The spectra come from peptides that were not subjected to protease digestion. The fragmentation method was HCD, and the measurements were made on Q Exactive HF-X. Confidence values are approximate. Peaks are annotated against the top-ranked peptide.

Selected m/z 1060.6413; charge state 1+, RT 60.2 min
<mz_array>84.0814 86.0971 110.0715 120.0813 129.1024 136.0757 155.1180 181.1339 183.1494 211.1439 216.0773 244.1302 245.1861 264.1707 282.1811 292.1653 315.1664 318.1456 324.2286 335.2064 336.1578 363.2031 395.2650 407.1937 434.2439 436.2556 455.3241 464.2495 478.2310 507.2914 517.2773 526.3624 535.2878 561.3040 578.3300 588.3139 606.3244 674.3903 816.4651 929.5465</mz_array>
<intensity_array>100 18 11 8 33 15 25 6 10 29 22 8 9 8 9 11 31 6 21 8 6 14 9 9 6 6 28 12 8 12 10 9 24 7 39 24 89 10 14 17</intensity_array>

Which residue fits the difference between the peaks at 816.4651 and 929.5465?
Subtraction gives 113.0814, which matches the residue mass of leucine or isoleucine (L/I) (113.0841).

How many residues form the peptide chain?
The peptide is 10 residues long.

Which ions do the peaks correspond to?
y2 245.1861, y4 455.3241, y5 526.3624, b2 292.1653, b4 464.2495, b5 535.2878, b6 606.3244, b8 816.4651, b9 929.5465, b5-H2O 517.2773, b6-H2O 588.3139, a2 264.1707, a4 436.2556, a5 507.2914, a6 578.3300, int TAA 244.1302, int APL 282.1811, int TAAA 315.1664, int YTA-H2O 318.1456, int PLL 324.2286, int YTA 336.1578, int APLL 395.2650, int YTAA 407.1937, imm(K-NH3) 84.0814, imm(L/I) 86.0971, imm(Y) 136.0757

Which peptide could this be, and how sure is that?
KYTAAAPLLL
Certainty: very strong

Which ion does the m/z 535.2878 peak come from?
The peak at m/z 535.2878 comes from b5, that is, the first 5 residues (KYTAA), charge 1+.

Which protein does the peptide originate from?
Uncharacterized protein (HERILL_LOCUS5708, A0A7R8UKU6), residues 102 to 111.